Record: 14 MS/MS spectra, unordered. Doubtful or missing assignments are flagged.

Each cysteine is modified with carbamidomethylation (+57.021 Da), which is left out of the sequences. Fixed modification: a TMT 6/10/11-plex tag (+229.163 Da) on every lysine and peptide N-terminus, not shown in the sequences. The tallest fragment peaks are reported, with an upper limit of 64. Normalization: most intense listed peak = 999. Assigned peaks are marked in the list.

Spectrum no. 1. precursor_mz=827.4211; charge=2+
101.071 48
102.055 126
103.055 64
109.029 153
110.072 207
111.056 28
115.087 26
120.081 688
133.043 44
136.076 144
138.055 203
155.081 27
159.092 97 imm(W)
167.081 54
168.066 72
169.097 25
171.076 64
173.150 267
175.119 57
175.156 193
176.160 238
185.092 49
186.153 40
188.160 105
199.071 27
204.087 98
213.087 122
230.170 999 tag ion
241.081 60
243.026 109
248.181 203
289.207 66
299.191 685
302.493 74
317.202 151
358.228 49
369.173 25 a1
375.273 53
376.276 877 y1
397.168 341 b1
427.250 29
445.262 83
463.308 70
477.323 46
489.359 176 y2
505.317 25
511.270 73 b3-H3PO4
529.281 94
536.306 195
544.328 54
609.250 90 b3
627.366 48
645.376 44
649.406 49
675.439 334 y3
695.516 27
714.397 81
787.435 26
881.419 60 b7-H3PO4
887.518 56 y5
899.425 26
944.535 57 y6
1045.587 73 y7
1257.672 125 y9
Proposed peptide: S(ph)PDTGPDWLK
How sure: 99%
Error: +3.6 ppm
Share of listed intensity explained: 38%
Observed mass: 1652.828 Da

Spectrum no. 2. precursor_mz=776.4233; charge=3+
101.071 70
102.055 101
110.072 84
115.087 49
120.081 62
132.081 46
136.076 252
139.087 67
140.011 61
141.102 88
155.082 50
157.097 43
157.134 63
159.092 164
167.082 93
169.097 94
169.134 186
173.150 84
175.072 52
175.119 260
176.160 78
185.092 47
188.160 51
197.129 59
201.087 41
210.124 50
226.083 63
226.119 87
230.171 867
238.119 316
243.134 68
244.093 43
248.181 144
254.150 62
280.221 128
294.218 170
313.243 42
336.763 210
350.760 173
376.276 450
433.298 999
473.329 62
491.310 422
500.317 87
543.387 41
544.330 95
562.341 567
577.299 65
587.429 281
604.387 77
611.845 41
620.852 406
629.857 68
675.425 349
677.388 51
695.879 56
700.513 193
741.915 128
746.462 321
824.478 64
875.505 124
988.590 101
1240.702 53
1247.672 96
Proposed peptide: not identified
Observed mass: 2326.248 Da

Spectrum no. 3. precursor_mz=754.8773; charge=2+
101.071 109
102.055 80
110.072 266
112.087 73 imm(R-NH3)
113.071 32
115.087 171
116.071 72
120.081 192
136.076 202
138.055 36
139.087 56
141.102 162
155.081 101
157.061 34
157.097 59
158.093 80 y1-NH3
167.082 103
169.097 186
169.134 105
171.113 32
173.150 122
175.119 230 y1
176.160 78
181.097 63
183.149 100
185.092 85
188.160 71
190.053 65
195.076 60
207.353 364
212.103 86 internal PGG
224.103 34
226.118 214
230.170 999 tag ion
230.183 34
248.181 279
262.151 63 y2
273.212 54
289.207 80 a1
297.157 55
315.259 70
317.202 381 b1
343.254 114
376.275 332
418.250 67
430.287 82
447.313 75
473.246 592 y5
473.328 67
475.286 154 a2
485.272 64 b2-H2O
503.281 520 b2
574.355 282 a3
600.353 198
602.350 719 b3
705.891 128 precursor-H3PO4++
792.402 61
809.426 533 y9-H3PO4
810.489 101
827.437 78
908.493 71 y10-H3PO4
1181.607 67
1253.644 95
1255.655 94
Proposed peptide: SWVPGLS(ph)PGGSR
How sure: 99%
Error: +0.9 ppm
Share of listed intensity explained: 49%
Observed mass: 1507.740 Da

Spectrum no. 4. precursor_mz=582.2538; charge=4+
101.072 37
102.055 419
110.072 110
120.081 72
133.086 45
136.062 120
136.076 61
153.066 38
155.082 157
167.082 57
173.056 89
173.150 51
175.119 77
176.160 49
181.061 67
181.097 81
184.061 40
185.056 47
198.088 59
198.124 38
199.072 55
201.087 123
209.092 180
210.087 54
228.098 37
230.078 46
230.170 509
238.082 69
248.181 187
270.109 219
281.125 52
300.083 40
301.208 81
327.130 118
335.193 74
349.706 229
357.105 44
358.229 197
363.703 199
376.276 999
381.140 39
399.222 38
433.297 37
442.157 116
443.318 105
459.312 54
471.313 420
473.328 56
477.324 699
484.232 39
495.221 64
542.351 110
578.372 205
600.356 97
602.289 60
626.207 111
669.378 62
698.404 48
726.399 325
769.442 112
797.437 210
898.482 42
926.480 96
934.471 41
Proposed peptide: no confident match
Observed mass: 2324.986 Da

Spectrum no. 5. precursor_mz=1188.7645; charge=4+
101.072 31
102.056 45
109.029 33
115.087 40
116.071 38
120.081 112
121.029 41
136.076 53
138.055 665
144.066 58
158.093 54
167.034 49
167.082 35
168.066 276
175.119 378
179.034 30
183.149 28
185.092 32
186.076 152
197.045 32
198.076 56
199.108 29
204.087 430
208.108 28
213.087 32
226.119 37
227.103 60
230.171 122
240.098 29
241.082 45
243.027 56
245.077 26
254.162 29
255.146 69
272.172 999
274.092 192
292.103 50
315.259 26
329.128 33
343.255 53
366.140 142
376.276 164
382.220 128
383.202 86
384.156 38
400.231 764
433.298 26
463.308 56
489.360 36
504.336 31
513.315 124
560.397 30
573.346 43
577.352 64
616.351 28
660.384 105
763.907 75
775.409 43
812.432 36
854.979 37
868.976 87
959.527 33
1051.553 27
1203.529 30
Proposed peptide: unknown
Observed mass: 4751.029 Da

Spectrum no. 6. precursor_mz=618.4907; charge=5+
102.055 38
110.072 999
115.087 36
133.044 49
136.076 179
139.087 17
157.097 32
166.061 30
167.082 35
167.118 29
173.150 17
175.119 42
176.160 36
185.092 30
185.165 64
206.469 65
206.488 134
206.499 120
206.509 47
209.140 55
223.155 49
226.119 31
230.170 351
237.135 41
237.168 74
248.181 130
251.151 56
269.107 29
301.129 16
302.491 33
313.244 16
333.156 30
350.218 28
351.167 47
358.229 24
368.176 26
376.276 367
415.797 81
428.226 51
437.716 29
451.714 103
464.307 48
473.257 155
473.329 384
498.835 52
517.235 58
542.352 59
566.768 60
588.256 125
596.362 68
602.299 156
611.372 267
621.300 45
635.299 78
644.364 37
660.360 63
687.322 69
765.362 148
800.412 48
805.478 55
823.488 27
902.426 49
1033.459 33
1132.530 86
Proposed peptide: not identified
Observed mass: 3087.417 Da

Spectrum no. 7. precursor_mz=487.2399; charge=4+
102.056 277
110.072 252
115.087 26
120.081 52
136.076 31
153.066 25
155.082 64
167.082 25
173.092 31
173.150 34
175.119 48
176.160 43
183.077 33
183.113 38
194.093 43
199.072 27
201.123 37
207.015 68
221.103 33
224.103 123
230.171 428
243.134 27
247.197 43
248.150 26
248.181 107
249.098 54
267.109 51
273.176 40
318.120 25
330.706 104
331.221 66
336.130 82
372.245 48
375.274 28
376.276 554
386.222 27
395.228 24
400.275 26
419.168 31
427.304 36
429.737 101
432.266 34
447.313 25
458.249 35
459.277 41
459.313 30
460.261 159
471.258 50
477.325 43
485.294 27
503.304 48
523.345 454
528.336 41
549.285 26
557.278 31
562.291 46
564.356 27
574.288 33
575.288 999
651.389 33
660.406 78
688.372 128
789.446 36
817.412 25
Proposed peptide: not identified
Observed mass: 1944.930 Da

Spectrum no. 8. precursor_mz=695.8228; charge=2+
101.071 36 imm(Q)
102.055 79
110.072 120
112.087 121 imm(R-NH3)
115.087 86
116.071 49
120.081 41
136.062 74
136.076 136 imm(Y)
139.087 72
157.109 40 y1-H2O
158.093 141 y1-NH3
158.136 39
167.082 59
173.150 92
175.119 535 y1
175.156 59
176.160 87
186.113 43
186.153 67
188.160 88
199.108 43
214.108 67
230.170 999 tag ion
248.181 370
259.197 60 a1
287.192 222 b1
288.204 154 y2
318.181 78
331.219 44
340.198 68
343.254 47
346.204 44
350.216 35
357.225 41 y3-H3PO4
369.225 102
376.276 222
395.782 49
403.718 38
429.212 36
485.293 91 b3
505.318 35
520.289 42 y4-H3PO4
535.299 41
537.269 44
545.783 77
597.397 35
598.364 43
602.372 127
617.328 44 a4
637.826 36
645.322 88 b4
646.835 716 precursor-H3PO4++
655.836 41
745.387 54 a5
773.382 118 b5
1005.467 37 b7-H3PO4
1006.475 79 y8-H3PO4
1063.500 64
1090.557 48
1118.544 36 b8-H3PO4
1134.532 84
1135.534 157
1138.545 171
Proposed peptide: GPTCQYS(ph)LR
How sure: 99%
Error: -0.3 ppm
Share of listed intensity explained: 53%
Observed mass: 1389.631 Da

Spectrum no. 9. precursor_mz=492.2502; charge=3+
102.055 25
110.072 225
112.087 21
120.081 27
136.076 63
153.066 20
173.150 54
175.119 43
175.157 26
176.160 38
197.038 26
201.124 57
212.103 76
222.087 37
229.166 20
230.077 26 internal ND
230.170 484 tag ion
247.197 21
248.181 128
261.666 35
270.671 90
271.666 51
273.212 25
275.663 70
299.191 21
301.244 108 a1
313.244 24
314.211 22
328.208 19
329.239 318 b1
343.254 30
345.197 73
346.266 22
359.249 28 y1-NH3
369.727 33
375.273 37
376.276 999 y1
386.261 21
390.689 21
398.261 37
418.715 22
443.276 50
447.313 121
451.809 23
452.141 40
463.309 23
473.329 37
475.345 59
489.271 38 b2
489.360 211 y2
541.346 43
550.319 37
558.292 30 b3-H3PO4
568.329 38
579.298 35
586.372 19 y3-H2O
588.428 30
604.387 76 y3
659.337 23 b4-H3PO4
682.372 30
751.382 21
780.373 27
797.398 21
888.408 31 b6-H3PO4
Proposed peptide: VCS(ph)TNDLK
How sure: 85%
Alternatives: VCST(ph)NDLK 15%
Error: -1.1 ppm
Share of listed intensity explained: 52%
Observed mass: 1473.729 Da

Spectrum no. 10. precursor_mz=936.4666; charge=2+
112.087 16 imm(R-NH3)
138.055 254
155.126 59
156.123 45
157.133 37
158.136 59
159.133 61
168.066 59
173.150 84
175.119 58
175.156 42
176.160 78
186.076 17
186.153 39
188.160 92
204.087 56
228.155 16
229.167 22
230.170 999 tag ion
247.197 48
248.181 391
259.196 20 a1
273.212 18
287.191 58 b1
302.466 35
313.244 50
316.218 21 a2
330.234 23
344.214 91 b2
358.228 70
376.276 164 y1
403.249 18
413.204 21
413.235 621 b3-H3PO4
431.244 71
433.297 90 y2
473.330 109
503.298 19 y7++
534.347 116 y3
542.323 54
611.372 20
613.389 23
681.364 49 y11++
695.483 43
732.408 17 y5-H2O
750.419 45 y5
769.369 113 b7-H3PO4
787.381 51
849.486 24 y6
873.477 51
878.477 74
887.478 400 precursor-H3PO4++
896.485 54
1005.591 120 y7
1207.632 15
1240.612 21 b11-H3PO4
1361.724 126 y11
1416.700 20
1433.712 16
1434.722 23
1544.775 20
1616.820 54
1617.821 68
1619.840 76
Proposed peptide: GGS(ph)PGSDRVSETGK
How sure: 99%
Error: -0.3 ppm
Share of listed intensity explained: 55%
Observed mass: 1870.919 Da

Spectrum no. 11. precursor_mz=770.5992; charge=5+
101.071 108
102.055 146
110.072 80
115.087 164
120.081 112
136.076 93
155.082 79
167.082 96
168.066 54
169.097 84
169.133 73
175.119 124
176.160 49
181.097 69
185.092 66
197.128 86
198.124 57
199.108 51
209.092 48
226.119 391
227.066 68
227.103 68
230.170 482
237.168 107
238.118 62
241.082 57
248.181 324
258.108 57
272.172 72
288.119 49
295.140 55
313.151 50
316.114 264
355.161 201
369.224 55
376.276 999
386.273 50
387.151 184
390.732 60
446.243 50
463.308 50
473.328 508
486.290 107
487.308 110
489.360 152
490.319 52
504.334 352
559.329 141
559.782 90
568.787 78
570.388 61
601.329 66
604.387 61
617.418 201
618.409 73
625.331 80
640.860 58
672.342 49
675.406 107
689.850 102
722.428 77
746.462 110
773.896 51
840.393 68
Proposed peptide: not identified
Observed mass: 3847.960 Da

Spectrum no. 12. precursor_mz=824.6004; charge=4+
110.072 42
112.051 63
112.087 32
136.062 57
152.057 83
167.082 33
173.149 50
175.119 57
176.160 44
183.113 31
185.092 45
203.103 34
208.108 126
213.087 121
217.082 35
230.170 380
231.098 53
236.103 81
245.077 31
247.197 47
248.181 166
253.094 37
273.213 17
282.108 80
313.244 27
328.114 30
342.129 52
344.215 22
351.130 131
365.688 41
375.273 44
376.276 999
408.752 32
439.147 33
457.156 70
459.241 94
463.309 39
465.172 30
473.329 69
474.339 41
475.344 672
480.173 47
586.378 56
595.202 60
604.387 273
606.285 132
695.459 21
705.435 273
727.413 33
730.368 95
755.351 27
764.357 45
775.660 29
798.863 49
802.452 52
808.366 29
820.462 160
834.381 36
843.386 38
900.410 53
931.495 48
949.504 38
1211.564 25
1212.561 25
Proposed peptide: no reliable match
Observed mass: 3294.372 Da

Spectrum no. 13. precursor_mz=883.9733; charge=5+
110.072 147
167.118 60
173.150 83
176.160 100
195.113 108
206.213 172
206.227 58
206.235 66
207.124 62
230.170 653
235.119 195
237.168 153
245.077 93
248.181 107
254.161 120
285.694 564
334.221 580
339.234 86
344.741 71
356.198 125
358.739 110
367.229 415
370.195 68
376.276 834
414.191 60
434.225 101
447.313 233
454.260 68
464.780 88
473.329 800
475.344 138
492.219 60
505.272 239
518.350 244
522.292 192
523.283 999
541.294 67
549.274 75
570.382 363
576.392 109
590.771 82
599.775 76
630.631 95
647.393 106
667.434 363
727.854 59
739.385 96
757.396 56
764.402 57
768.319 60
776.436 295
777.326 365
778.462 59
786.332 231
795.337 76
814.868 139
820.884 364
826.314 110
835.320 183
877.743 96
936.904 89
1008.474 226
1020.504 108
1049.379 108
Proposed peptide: unassigned
Observed mass: 4414.830 Da

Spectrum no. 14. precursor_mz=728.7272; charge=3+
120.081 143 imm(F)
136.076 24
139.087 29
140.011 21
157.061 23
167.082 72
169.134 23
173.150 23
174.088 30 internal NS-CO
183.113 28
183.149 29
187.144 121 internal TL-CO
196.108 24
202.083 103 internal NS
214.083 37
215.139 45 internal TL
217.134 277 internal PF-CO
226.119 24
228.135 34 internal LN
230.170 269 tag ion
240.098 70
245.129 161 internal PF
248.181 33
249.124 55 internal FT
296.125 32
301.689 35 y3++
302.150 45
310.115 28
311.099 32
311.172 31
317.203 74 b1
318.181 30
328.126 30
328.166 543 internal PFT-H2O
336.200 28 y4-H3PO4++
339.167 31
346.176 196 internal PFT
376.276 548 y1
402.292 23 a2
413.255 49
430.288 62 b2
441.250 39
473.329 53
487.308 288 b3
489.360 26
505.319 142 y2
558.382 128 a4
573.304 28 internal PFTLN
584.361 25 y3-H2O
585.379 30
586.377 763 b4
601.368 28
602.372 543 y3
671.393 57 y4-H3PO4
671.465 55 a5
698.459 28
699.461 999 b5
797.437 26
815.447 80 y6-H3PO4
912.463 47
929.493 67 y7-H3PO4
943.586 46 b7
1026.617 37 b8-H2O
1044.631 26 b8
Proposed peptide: SLGVLPFTLNSGS(ph)PEK
How sure: 95%
Error: -2.2 ppm
Share of listed intensity explained: 85%
Observed mass: 2183.160 Da

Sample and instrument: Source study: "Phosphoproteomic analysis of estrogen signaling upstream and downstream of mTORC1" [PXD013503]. The material is from Homo sapiens. Cells digested with trypsin, TMT-labelled, phosphopeptide-enriched and fractionated; LC-MS/MS on a Q Exactive. Data were collected on Q Exactive.